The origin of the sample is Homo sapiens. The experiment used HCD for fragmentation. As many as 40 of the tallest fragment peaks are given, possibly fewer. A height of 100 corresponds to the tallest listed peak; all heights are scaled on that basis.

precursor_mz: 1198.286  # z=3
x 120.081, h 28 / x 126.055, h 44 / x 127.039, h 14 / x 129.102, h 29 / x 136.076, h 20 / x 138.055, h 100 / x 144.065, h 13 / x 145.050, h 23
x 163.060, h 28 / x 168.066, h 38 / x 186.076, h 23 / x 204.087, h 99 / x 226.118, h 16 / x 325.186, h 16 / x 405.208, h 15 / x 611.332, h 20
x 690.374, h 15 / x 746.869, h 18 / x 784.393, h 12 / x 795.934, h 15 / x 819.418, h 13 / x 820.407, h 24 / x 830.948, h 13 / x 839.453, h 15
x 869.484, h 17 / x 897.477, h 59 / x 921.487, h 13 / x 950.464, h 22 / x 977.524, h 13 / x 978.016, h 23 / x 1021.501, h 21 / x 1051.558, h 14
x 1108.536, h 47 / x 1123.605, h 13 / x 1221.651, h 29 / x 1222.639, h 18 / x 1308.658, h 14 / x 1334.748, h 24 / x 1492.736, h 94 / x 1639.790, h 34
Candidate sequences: {"SSLDRPQLPQVLQQSYIFPSSISAMEATITER": "90%"}
Bond coverage: 15 of 31; Protein: ER membrane protein complex subunit 1 (EMC1, Q8N766); Protein's organism: Homo sapiens; Precursor neutral mass: 3591.836 Da
Annotation: 405.208 y3, 690.374 y6, 819.418 y7, 950.464 y8, 1021.501 y9, 1108.536 y10, 1308.658 y12, 1492.736 y14, 746.869 y14^2, 1639.790 y15, 820.407 y15^2, 784.393 b7, 897.477 b8, 1221.651 b11, 611.332 b11^2, 1334.748 b12, 795.934 b14^2, 839.453 b15^2, 977.524 b17^2, 830.948 b15-17^2, 869.484 a8, 226.118 int(PQ), 325.186 int(PQV), 120.081 Imm-F, 136.076 Imm-Y